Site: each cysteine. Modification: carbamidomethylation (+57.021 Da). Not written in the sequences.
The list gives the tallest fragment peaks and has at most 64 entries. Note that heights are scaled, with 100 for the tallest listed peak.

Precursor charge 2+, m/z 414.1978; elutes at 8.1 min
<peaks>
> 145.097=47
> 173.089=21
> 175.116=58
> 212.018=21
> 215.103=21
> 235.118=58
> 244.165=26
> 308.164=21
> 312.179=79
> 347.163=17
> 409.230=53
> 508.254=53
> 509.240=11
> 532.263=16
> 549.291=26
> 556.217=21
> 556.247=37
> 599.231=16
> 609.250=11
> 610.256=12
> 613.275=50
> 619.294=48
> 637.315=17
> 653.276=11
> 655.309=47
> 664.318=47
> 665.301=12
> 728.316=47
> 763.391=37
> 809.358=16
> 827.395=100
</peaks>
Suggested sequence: VDGM(+15.99)PHR
Probability correct: 90%
Mods: oxidation on M4
Calculated mass: 826.3756 Da
Precursor error: +6.6 ppm
Bond coverage: 6 of 6
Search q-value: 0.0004
Residues whose order the peaks leave open: none
Ions assigned: 827.395 -> p; 312.179 -> y2; 175.116 -> y1; 409.230 -> y3; 613.275 -> y5; 664.318 -> y6-CH4SO; 728.316 -> y6; 556.247 -> y4; 549.291 -> y5-CH4SO; 215.103 -> b2; 653.276 -> b6

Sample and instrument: Experimental condition: organism: Mycobacterium bovis BCG; medium: Sauton medium; extract: SDS-PAGE gel band, in-gel trypsin digest. Peptides were generated by digestion with trypsin. Instrument: TripleTOF 5600.